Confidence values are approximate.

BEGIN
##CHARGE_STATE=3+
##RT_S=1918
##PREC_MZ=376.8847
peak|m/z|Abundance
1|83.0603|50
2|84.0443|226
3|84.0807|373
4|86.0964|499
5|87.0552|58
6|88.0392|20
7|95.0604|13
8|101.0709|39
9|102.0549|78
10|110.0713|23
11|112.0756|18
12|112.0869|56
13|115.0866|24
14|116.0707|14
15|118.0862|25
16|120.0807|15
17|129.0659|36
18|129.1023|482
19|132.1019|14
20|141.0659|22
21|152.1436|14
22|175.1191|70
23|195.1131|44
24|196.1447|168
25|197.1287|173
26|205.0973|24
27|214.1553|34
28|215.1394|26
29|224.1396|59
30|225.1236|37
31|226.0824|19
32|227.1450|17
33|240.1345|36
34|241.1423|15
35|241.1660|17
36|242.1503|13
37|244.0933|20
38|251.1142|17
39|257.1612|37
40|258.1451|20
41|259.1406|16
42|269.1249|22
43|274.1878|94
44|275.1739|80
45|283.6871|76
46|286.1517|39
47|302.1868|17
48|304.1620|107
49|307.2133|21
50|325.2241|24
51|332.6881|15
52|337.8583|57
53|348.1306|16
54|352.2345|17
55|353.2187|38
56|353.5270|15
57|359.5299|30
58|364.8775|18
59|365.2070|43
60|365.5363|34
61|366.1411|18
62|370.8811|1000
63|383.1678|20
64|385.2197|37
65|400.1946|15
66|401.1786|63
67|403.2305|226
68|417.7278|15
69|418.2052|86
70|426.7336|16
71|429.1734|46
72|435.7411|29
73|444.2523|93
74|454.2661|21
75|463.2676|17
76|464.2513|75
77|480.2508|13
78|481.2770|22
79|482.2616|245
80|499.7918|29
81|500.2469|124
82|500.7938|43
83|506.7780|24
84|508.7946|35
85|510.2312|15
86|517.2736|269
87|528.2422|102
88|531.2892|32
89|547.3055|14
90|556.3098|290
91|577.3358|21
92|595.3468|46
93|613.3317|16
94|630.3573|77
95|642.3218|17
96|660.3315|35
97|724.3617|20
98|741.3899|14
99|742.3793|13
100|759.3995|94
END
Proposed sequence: QLKELNERV
Conf.: 99%
Could also be: -
Modified residues: none | Elemental formula: C48H85N15O16 | Calculated monoisotopic mass: 1127.6299 Da | Mass error: +2.1 ppm | Matched intensity: 59% | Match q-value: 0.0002 | Neutral mass: 1127.632 Da
Fragment ions: 84.0443: imm E-H2O, 84.0807: imm K-NH3, 86.0964: imm L/I, 87.0552: imm N, 101.0709: a1, 102.0549: imm E, 112.0869: imm R-NH3, 118.0862: y1, 214.1553: a2, 224.1396: b2-H2O, 225.1236: b2-NH3, 226.0824: internal NE-H2O, 240.1345: internal KE-H2O, 241.1423: b4-H2O++, 242.1503: b2, 244.0933: internal NE, 257.1612: y2-NH3, 258.1451: internal KE, 259.1406: y4++, 274.1878: y2, 286.1517: internal ER, 352.2345: b3-H2O, 353.2187: b3-NH3, 370.8811: p-H2O+++, 385.2197: y3-H2O, 400.1946: internal NER, 403.2305: y3, 435.7411: y7-NH3++, 444.2523: y7++, 481.2770: b4-H2O, 482.2616: b4-NH3, 500.2469: y4-NH3, 500.7938: y8++, 517.2736: y4, 595.3468: b5-NH3, 613.3317: y5-NH3, 630.3573: y5, 741.3899: y6-H2O, 742.3793: y6-NH3, 759.3995: y6

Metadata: Taxonomy: Homo sapiens. Sample details: run type: fraction series; strain: SK-N-MC expressing HLA-A*02:01; material: cells; health: Ewing sarcoma; treatment: interferon gamma; dose: 100 IU/mL; time: 24 h; extract: HLA class I peptides (bb7.2 immunoprecipitation); fraction: 4. No digest: the peptides were measured without adding a protease. Peptides were fragmented with HCD and the spectra were recorded on Orbitrap Fusion.